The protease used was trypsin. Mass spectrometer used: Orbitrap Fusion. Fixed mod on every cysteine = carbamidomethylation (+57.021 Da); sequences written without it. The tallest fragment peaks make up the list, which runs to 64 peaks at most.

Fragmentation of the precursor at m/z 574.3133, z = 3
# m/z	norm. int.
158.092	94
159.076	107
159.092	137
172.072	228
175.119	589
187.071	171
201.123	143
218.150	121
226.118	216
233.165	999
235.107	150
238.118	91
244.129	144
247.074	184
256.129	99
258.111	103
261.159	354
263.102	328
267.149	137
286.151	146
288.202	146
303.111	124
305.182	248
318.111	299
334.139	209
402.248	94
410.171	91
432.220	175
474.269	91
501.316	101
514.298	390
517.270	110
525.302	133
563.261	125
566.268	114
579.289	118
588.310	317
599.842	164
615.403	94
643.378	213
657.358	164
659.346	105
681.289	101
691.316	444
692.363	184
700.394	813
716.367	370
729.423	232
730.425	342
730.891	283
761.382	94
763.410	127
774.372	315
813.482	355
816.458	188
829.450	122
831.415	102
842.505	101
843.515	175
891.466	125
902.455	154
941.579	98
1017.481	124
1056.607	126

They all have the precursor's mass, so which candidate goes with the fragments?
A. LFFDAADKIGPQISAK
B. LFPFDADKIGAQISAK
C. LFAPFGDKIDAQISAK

A

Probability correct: 99%
Ion assignments: 218.150 y2, 305.182 y3, 643.378 y6, 700.394 y7, 813.482 y8, 941.579 y9, 1056.607 y10, 599.842 y12 2+, 657.358 y13 2+, 730.891 y14 2+, 261.159 b2, 588.310 b11 2+, 201.123 y2-NH3, 233.165 a2, 258.111 internal DAA, 334.139 internal FDA, 410.171 internal FFD
Probable second peptide in the scan: GNMLDLVVQR (2+), giving 172.072 b2, 175.119 y1, 303.111 b3, 402.248 y3, 501.316 y4, 729.423 y6, 842.505 y7